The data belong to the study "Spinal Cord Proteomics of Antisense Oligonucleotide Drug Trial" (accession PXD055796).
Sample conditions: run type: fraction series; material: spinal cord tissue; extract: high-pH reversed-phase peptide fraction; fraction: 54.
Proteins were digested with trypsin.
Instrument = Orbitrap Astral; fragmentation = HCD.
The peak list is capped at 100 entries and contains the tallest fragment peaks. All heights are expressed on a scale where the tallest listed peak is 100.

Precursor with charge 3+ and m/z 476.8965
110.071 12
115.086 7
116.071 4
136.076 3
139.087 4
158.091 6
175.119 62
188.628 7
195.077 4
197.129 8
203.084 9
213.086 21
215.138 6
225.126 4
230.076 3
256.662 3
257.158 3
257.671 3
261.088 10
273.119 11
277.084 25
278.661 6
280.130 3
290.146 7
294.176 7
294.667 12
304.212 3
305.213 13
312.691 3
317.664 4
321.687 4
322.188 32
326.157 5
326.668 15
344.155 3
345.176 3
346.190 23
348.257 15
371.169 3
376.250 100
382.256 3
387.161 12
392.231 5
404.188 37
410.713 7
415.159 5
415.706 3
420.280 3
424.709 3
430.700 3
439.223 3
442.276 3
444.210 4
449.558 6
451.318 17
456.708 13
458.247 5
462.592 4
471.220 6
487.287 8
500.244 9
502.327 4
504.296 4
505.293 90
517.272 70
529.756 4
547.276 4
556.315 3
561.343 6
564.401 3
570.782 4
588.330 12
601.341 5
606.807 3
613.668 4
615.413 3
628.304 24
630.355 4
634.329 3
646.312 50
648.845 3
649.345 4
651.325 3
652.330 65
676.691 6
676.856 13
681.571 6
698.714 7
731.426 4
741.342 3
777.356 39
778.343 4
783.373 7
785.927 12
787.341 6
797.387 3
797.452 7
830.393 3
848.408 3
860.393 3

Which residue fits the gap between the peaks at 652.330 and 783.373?
Spacing 131.043 -> methionine (M), residue mass 131.040.

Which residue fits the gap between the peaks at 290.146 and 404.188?
With a residue mass of 114.043, asparagine (N) matches the gap of 114.042.

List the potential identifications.
(tmtpro)-AEM(ox)MELNDR, confident

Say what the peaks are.
158.091 [y1-17], 175.119 [y1], 230.076 [int. ND], 261.088 [int. ME], 273.119 [y2-17], 277.084 [int. EM(ox)], 290.146 [y2], 305.213 [tag ion], 348.257 [a1], 376.250 [b1], 387.161 [y3-17], 404.188 [y3], 471.220 [precursor-17^3+], 487.287 [b2-18], 500.244 [y4-17], 505.293 [b2], 517.272 [y4], 588.330 [b3-64], 628.304 [y5-18], 646.312 [y5], 652.330 [b3], 777.356 [y6], 783.373 [b4], 848.408 [b5-64], 860.393 [y7-64]

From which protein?
Glial fibrillary acidic protein (GFAP, P14136), residues 71 to 79.

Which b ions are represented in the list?
b1, b2, b3 and b4.